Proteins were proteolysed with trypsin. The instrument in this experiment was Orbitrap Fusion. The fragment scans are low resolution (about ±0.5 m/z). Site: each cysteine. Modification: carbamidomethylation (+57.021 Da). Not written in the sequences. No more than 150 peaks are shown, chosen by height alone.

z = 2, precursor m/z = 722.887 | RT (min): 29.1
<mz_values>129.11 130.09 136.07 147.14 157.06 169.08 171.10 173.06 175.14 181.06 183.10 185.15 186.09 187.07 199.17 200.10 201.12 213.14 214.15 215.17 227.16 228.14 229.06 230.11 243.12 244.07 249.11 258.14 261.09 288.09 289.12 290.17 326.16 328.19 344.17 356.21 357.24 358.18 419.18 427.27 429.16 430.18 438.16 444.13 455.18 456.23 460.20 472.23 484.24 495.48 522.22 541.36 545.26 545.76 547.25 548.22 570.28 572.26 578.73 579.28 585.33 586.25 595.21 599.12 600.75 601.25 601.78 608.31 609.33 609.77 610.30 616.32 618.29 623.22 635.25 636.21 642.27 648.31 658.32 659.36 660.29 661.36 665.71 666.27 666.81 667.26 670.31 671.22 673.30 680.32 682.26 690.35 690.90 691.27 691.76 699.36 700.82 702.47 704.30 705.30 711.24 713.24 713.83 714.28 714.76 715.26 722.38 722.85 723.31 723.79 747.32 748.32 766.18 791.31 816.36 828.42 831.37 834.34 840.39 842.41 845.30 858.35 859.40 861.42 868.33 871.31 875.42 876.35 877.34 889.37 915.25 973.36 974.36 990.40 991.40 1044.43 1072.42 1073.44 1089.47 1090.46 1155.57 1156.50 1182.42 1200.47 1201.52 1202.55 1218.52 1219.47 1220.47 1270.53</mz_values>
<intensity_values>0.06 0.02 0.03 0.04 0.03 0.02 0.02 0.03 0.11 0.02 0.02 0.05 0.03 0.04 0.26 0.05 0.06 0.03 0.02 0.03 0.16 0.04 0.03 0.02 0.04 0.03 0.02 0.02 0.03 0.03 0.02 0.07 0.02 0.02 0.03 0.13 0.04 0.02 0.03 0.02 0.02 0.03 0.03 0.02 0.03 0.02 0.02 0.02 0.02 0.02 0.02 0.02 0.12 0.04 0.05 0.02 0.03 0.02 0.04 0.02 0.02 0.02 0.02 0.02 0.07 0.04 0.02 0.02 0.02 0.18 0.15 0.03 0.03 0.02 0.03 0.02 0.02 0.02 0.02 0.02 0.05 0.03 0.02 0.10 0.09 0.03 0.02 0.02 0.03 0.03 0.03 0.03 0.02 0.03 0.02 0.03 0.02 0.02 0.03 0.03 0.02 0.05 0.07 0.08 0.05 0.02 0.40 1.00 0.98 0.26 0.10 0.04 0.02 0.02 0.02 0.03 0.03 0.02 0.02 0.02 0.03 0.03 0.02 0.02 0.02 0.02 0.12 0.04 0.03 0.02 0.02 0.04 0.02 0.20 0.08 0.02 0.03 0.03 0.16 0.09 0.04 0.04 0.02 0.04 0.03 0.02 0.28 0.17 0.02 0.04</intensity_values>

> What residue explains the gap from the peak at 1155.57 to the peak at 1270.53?
It works out to 114.96, which fits aspartate (D) (residue mass 115.03).

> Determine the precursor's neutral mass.
1443.759 Da, calculated as (m/z − 1.00728) × 2.

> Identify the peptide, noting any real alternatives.
* IIEVDQSLKEDR (confidence 0.99)

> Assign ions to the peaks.
y10 1218.52
a2 199.17
y8 990.40
y10(2+) 609.77
y10 iso1 1219.47
b2 227.16
y9 1089.47
b3 356.21
y7 875.42
y9(2+) 545.26
y1 175.14
y6 747.32
y11(2+) 666.27
y9 iso1 1090.46
y8 iso1 991.40
y2 290.17
prec-H2O(2+) 713.83
y4 547.25
y5 660.29
y7 iso1 876.35
b10 1155.57
b3 iso1 357.24
b10 iso1 1156.50
b11 1270.53
y6 iso1 748.32
y7-NH3 858.35
y1-H2O 157.06
y3 419.18
b4 455.18
b5 570.28
b6-H2O 680.32
y7-NH3 iso1 859.40
a4 427.27
a3 328.19
a6 670.31
y4 iso1 548.22

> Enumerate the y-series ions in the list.
y1, y2, y3, y4, y5, y6, y7, y8, y9, y10 and y11.